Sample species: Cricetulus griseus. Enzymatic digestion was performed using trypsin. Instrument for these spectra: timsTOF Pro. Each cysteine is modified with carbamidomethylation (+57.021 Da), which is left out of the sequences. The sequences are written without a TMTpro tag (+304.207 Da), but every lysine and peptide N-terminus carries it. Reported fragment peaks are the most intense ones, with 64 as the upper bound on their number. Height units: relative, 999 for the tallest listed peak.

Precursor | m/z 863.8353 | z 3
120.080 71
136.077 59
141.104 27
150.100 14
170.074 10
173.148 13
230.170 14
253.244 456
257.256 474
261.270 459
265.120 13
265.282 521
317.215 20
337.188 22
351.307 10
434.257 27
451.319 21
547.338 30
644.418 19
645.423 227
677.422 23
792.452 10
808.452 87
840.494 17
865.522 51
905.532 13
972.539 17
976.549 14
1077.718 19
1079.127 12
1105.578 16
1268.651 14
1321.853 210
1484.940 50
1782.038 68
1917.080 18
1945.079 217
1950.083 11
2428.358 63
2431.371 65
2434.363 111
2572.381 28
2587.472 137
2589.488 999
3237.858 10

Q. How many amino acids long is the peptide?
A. Residues: 14.

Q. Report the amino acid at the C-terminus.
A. K, that is, lysine.

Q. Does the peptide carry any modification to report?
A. No, nothing to report.

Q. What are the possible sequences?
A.
1) EINFPAEYPFKPPK, probability 99%

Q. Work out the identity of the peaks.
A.
  120.080 imm F
  136.077 imm Y
  434.257 b1
  451.319 y1
  547.338 b2
  645.423 y3
  808.452 b4
  840.494 internal YPFK
  976.549 b6
  1077.718 y4
  1105.578 b7
  1268.651 b8
  1321.853 y6
  1484.940 y7
  1782.038 y10
  1917.080 a11
  1945.079 b11
  2589.488 prec

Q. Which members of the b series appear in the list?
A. b1, b2, b4, b6, b7, b8 and b11.

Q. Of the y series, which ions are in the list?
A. y1, y3, y4, y6, y7 and y10.